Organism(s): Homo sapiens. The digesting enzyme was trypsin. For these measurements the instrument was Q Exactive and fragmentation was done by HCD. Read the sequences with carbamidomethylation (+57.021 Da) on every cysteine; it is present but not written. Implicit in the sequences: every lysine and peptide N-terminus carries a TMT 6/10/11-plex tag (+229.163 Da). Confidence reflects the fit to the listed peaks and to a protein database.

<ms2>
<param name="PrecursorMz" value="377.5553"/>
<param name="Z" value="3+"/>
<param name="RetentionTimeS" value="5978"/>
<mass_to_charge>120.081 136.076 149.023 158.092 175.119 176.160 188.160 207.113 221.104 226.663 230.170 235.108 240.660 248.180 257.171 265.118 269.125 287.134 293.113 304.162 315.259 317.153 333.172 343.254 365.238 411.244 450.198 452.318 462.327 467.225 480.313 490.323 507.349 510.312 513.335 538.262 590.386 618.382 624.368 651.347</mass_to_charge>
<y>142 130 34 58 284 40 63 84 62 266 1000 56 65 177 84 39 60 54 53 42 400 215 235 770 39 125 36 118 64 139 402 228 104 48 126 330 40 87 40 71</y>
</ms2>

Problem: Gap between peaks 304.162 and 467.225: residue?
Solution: gap=163.063; residue=tyrosine (Y); residue mass=163.063

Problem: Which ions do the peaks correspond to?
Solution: 230.170 cleaved tag, 343.254 b1+, 480.313 b2+, 315.259 a1+, 538.262 y4+, 175.119 y1+, 467.225 y3+, 136.076 imm. Y, 452.318 a2+, 207.113 internal AY-CO, 651.347 y5+, 240.660 b2++, 158.092 y1-NH3+, 235.108 internal AY, 287.134 y2-NH3+, 293.113 internal YE, 304.162 y2+, 265.118 internal YE-CO, 450.198 y3-NH3+

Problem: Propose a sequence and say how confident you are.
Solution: IHLAYER, 99%

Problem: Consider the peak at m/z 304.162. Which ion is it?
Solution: m/z 304.162 is due to y2+, that is, the last 2 residues (ER), charge 1+.